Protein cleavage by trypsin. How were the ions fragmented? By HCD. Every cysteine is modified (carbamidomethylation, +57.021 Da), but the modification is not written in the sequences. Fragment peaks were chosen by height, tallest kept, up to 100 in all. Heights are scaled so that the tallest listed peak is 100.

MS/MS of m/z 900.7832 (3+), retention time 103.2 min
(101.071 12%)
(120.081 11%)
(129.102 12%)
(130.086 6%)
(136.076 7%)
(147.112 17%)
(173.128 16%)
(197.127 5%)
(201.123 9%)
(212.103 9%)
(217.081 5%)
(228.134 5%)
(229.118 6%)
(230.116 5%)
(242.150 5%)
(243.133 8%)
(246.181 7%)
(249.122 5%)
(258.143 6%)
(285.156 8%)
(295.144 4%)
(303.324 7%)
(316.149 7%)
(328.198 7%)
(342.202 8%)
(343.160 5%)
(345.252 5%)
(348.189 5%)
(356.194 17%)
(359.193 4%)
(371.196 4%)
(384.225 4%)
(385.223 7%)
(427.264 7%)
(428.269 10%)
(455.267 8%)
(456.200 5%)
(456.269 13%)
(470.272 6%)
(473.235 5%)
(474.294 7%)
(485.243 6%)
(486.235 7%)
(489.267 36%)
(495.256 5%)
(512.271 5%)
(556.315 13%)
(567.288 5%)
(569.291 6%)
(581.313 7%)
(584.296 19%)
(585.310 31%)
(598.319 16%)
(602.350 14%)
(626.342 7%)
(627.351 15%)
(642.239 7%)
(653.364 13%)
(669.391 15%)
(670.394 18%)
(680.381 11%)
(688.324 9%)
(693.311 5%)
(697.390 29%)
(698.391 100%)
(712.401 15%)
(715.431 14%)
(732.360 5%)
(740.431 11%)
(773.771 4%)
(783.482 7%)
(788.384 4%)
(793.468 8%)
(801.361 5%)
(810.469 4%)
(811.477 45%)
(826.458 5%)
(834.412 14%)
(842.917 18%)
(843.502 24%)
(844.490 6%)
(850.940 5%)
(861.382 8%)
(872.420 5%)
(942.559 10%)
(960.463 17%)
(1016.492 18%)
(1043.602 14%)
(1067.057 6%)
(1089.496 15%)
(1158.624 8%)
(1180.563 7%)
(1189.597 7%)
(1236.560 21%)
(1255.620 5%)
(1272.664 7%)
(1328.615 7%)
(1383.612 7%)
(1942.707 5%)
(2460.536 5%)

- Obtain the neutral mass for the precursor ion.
  Applying (m/z − 1.00728) × 3 yields 2699.328 Da.

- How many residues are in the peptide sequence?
  It contains 25 residues.

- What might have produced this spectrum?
  1. TGVTNISDLDPNSNNDTVQIQEVVK - 99%

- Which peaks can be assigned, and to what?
  Imm-Q (101.071), y1-H2O (129.102), y1-NH3 (130.086), y1 (147.112), y3^2 (173.128), y2 (246.181), b3 (258.143), int(ISD) (316.149), y3 (345.252), b4 (359.193), b5-NH3 (456.200), b5 (473.235), y4 (474.294), b6-NH3 (569.291), y5 (602.350), y6 (715.431), b8 (788.384), y7-NH3 (826.458), y15-NH3^2 (834.412), y15^2 (842.917), y7 (843.502), y8 (942.559), b10 (1016.492), y9 (1043.602), y10 (1158.624), y11 (1272.664)

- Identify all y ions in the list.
  y1, y2, y3, y4, y5, y6, y7, y8, y9, y10, y11 and y15.